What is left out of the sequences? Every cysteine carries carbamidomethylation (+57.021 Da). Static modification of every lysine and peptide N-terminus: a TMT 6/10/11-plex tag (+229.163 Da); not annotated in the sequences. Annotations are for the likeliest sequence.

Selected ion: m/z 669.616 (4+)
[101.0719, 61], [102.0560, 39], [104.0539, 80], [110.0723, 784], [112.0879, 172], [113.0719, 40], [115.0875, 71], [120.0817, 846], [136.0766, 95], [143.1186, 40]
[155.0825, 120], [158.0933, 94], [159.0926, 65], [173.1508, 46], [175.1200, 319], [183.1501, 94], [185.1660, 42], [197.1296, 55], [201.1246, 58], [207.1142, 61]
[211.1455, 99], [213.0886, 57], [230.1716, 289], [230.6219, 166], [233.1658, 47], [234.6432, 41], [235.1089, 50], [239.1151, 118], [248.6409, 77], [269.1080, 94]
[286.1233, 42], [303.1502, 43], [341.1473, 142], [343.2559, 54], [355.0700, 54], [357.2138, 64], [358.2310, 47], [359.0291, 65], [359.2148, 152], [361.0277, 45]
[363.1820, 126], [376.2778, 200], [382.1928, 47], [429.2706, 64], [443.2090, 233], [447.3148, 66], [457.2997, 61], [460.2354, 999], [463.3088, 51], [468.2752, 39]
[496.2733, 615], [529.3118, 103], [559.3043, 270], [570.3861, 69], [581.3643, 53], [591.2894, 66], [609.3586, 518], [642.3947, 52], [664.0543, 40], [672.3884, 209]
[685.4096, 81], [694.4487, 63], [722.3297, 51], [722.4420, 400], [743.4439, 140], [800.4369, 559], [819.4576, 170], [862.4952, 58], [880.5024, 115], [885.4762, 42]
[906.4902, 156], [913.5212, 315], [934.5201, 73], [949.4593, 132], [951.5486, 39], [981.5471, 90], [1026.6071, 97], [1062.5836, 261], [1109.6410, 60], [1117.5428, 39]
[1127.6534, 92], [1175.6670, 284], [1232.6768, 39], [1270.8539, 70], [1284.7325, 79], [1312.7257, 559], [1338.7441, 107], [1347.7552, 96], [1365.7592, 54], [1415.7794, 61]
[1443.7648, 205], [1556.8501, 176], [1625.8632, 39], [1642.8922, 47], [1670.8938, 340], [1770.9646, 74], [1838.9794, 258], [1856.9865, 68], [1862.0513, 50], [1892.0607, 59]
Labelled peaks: 175.12 y(1) +R | 363.18 y(3) +GM | 460.24 y(4) +P | 230.62 y(4)^2+ | 559.30 y(5) +V | 672.39 y(6) +L | 819.46 y(7) +F | 906.49 y(8) +S | 1232.68 y(11) +LNV | 359.21 b(1) +E | 496.27 b(2) +H | 248.64 b(2)^2+ | 609.36 b(3) +I | 722.44 b(4) +L | 934.52 b(6) +PD | 1062.58 b(7) +Q | 1175.67 b(8) +I | 1312.73 b(9) +H | 1443.76 b(10) +M | 1556.85 b(11) +L | 1670.89 b(12) +N | 1856.99 b(14) +VS | 158.09 y(1)-17 | 443.21 y(4)-17 | 1838.98 b(14)-18 | 468.28 a(2) | 581.36 a(3) | 694.45 a(4) | 1284.73 a(9) | 1415.78 a(10) | 1642.89 a(12) | 155.08 int PG | 183.15 int LP-28 | 197.13 int VP | 207.11 int SF-28 | 211.15 int LP | 213.09 int PD | 235.11 int SF | 269.11 int HM | 286.12 int PGM | 341.15 int PDQ | 382.19 int IHM | 591.29 int PDQIH | 722.33 int PDQIHM | 101.07 imm Q | 102.06 imm E | 104.05 imm M | 110.07 imm H | 112.09 imm R-17 | 120.08 imm F | 230.17 whole tag
First choice: EHILPDQIHMLNVSFLVPGMR (99%)
Mods: only the fixed ones
Chemical formula: C118[13C]4H196N31[15N]O31S2
Calculated mass: 2674.4290 Da
Explained intensity: 71%
Backbone bonds with an ion: 18 of 20
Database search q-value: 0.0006
Protein: Carbohydrate kinase family protein (H16_A3176, Q0K6X0)
Residues: 23-43
Species: Cupriavidus necator
Measured neutral mass: 2674.435 Da

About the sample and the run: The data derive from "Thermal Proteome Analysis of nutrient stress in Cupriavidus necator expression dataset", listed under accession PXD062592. Sample: Cupriavidus necator H16. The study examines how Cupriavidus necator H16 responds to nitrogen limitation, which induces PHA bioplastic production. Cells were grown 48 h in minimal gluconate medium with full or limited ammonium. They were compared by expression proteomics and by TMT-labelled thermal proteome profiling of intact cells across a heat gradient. Recorded for this sample: strain: H16; material: cells. Proteins were cut into peptides with trypsin. Measured on Q Exactive. Note that fragments of known charge are reported as if singly charged.